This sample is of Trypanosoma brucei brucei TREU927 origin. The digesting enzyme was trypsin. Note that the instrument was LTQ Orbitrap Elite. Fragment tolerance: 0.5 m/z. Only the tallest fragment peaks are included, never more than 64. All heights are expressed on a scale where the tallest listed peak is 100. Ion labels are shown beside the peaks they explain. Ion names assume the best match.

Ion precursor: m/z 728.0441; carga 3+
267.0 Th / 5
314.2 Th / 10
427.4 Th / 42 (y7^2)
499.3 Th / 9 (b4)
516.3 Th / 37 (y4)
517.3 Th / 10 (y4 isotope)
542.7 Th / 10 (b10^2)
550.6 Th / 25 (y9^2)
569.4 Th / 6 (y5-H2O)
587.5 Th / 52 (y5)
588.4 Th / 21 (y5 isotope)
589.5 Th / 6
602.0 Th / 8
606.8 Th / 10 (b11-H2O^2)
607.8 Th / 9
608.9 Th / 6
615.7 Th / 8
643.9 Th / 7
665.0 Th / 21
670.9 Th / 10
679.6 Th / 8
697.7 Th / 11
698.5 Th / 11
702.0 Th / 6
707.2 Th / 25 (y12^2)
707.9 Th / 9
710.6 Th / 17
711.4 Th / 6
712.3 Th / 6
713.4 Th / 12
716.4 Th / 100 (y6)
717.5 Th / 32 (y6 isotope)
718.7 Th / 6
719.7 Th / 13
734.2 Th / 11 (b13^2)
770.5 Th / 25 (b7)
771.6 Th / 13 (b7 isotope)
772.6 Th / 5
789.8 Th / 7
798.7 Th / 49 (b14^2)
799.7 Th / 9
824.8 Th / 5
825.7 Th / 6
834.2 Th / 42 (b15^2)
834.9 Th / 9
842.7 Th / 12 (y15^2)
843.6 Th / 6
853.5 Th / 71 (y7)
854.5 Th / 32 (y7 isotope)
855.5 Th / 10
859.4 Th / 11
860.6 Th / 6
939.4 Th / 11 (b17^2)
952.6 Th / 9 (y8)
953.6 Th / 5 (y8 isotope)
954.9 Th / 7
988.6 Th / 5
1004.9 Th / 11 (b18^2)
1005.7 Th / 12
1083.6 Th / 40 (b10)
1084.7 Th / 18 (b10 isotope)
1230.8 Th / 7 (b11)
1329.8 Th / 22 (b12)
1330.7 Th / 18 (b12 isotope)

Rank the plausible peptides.
LNRDGTLPTDFVHEAPLMR [0.90]